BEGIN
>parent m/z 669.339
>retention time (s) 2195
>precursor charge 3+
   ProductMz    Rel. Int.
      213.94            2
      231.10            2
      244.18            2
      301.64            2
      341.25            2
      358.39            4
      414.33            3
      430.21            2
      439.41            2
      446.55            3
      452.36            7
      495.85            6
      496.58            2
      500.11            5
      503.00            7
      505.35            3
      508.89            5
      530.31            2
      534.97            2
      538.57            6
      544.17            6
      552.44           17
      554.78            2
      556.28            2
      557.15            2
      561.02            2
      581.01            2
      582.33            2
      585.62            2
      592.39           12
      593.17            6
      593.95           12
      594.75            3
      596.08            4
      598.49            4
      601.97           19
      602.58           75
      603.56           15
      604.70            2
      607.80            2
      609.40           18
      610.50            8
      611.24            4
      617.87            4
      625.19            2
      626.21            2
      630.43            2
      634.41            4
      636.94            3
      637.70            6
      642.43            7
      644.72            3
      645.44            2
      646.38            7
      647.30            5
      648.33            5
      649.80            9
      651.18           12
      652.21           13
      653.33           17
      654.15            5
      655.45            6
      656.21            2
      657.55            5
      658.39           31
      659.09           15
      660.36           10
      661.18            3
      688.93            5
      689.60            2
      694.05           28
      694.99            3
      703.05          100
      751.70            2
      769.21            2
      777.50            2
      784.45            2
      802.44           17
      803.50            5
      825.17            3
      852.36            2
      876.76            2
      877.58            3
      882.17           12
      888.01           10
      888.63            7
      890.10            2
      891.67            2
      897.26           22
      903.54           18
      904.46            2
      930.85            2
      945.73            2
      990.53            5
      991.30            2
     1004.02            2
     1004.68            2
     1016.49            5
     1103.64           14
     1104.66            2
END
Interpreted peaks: y3 358.39; y4 505.35; y7 802.44; y8 903.54; y9 1016.49; y9^2+ 508.89; y16^2+ 897.26; b8 877.58; b9 990.53; b9^2+ 495.85; b10 1103.64; b10^2+ 552.44; b13^2+ 703.05; b15^2+ 825.17; b16^2+ 882.17; y16-H2O^2+ 888.01; b6-H2O 646.38; b11-H2O^2+ 593.95; b12-H2O^2+ 658.39; b13-H2O^2+ 694.05; y5 or b11^2+ 602.58; y7 isotope 803.50; y8 isotope 904.46; b10 isotope 1104.66
Ranked matches:
  VNPESHNVLLTEAPM(ox)NPK: 99%
Mods: oxidation on M15 | Formula: C86H140N24O29S | Calculated monoisotopic mass: 2004.9939 Da | Bonds covered: 9 of 17 | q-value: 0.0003 | Precursor neutral mass: 2004.995 Da

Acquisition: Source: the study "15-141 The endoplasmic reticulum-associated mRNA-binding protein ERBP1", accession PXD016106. Organism of origin: Trypanosoma brucei. Sample conditions: material: bloodstream-form cells, affinity-purified protein complexes; extract: tandem affinity purification eluate. The peptides result from digestion with trypsin. How were the spectra acquired? On LTQ Orbitrap, using CID. Fragments were measured at unit resolution, so match them within 0.5 m/z.